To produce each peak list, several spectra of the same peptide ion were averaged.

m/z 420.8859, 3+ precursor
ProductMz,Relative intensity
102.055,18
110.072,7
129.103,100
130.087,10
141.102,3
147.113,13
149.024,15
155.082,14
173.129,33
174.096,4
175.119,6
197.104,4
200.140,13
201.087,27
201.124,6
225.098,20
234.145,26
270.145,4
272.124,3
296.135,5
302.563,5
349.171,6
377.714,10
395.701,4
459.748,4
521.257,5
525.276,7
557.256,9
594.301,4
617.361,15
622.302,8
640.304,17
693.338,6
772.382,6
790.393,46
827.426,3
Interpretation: AEAAKPATTADSK
Assignment confidence: 0.99
Theoretical neutral mass: 1259.6357 Da | Share of listed intensity explained: 61% | Bond coverage: 10 of 12
Assignments: 147.113 [y1], 234.145 [y2], 349.171 [y3], 521.257 [y5], 622.302 [y6], 693.338 [y7], 790.393 [y8], 395.701 [y8++], 459.748 [y9++], 201.087 [b2], 272.124 [b3], 129.103 [y1-H2O], 130.087 [y1-NH3], 772.382 [y8-H2O], 270.145 [internal PAT], 557.256 [internal PATTAD], 102.055 [Imm-E]

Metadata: organism=Escherichia coli. Which fragmentation method? HCD.